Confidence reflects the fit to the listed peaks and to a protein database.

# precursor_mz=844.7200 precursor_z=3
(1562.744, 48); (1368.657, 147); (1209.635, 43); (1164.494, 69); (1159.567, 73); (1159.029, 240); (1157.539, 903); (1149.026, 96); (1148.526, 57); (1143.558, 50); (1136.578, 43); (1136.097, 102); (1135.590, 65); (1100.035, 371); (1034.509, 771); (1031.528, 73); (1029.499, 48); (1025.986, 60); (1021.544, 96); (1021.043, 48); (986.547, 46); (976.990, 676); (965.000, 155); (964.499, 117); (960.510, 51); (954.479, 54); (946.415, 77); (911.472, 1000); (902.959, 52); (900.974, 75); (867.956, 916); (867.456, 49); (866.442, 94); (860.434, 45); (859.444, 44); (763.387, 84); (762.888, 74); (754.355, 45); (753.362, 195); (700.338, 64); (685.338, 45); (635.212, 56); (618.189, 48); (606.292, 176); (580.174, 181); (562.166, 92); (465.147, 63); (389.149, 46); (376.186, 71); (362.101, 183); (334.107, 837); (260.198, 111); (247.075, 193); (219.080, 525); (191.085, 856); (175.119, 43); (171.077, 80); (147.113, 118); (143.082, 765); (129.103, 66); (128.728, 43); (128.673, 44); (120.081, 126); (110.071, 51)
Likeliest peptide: SMDMDMSPLRPQNYLFGC[Carbamidomethyl]ELK
Estimated confidence: near certain, 99%
Mods: carbamidomethylation on C18; Chemical formula: C108H170N28O34S4; Precursor mass error: +2.5 ppm; Matched intensity: 76%; From protein: Nucleophosmin (Npm1, Q61937); Protein positions: 4-24; Termini: one end was not made by the enzyme; Order not shown by the fragments: S1-M2, P8-L9, P11-Q12, G17-E19
Explained peaks: 120.081 is Imm-F; 129.103 is y1-H2O; 147.113 is y1; 191.085 is a2; 219.080 is b2; 247.075 is int(MD); 260.198 is y2; 334.107 is b3; 362.101 is int(DMD); 465.147 is b4; 562.166 is b5-H2O; 580.174 is b5; 606.292 is y5; 753.362 is y6; 762.888 is y12++; 763.387 is y12++ isotope; 859.444 is y14-NH3++; 866.442 is y7; 867.956 is y14++; 902.959 is y15-NH3++; 911.472 is y15++; 976.990 is y16++; 1025.986 is y17-NH3++; 1029.499 is y8; 1034.509 is y17++; 1100.035 is y18++; 1143.558 is y9; 1148.526 is y19-H2O++; 1149.026 is y19-NH3++; 1157.539 is y19++; 1164.494 is b10; 1368.657 is y11

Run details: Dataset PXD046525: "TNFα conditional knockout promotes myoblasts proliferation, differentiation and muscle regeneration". Source species: Mus musculus. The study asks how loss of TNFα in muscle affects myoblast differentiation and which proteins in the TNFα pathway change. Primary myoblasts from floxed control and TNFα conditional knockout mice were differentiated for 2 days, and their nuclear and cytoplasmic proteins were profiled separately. Sample conditions: material: primary myoblasts; genotype: floxed control (Tnf flox); time: 2 days differentiation; extract: nuclear protein fraction. The protein sample was treated with trypsin for digestion. Spectra from Orbitrap Exploris 480, fragmentation method HCD.